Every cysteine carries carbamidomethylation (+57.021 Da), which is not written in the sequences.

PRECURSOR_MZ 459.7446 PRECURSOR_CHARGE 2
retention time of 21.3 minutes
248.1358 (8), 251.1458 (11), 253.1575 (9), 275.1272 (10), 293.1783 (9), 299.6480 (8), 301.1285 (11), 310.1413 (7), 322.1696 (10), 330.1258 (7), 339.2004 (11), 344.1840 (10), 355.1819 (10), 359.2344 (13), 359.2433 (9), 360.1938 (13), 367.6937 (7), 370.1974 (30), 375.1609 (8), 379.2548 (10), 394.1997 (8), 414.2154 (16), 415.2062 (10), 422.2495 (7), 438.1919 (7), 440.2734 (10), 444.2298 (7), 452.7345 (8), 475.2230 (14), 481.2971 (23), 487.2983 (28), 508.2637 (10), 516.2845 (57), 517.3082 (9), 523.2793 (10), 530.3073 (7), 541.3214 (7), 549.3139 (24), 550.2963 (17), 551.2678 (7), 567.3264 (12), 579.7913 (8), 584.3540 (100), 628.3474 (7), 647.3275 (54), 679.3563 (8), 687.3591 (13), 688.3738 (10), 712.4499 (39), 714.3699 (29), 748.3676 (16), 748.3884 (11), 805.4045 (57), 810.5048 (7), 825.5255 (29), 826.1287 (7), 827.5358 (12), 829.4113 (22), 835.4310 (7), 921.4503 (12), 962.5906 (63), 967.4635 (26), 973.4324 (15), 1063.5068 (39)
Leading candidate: IGTMGVNAR
Certainty: very high
Alternatives: none
Calculated mass: 917.4753 Da | Mass error: -0.7 ppm | Backbone bonds with an ion: 5 of 8 | Protein match: Serine-pyruvate aminotransferase (CCNA_02687, A0A0H3CB84) | Species: Caulobacter vibrioides | Neutral mass: 917.475 Da | Order not fixed by the main ion series: G5-V6, N7-R9
Interpreted peaks: y3 360.1938, y5 516.2845, y6 647.3275, y7 748.3676, y8 805.4045, y8-H2O^2+ 394.1997
Looks chimeric with: LYHHLKPQLAR, 3+, precursor 459.27. Ions: y3 359.2344, y4 487.2983, b4 551.2678, y7 825.5255

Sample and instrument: The sample was taken from Caulobacter vibrioides NA1000. Conditions of this sample: strain: NA1000; material: whole cells. The sample was digested using trypsin. Instrument of acquisition: timsTOF Pro.